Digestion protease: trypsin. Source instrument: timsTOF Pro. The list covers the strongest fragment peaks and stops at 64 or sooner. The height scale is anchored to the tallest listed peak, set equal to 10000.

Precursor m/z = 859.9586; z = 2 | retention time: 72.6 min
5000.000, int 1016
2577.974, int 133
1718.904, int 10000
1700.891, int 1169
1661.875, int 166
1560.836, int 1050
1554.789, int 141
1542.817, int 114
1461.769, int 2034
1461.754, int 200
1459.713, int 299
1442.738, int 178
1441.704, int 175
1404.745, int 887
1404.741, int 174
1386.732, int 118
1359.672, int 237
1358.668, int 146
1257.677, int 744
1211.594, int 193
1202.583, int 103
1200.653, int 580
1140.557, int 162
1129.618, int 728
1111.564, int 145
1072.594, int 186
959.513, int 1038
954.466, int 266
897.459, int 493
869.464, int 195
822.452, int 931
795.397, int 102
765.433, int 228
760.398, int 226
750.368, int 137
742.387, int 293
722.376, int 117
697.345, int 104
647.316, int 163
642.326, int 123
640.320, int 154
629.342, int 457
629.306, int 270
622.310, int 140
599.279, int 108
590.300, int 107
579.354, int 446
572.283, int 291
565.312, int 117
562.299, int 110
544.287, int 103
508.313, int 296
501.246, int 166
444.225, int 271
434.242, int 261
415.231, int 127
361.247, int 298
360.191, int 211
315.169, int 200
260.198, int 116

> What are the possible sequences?
GTVGFGAGLHGWAFTLK
Probability correct: 0.99

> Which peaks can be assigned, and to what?
y2 (260.198), b4 (315.169), y3 (361.247), b5-18 (444.225), b6-18 (501.246), y4 (508.313), a7 (562.299), y10^2+ (565.312), b7-18 (572.283), y5 (579.354), b7 (590.300), b8-18 (629.306), y12^2+ (629.342), b8 (647.316), y14-18^2+ (722.376), b9-18 (742.387), b9 (760.398), y6 (765.433), y7 (822.452), a10 (869.464), b10 (897.459), y8 (959.513), y9 (1072.594), y10 (1129.618), b12 (1140.557), y11 (1200.653), b13 (1211.594), y12 (1257.677), b14 (1358.668), b14 iso1 (1359.672), y13-18 (1386.732), y13 (1404.741), b15-18 (1441.704), b15 (1459.713), y14 (1461.769), y15-18 (1542.817), b16-18 (1554.789), y15 (1560.836), y16 (1661.875), p (1718.904)